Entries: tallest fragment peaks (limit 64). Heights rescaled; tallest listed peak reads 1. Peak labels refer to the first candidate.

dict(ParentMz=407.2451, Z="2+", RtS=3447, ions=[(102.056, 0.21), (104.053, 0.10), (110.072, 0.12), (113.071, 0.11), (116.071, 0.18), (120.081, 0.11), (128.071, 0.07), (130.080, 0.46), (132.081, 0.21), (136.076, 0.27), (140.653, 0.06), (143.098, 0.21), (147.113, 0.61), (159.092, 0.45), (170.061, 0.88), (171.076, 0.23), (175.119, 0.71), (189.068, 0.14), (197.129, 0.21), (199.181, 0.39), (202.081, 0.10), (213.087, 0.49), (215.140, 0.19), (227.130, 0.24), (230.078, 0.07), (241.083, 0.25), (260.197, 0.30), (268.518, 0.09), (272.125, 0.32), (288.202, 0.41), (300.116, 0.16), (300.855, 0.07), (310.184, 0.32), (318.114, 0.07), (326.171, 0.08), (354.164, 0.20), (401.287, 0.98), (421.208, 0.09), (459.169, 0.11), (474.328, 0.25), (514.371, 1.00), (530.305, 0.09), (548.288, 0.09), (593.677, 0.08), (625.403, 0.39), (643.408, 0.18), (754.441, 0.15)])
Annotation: y1+ (175.119), b2+ (213.087), y2+ (288.202), b3+ (326.171), y3+ (401.287)
Potential peptides:
1) [Gln->pyro-Glu]-QTLSLLR - 0.50
2) PVSELIR - 0.40

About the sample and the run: The biological source of the sample is Gallus gallus. The sample: strain: specific-pathogen-free White Leghorn; material: spleen; time: 4 days post-infection. The proteins underwent trypsin digestion. Measurements were performed with Q Exactive as the instrument.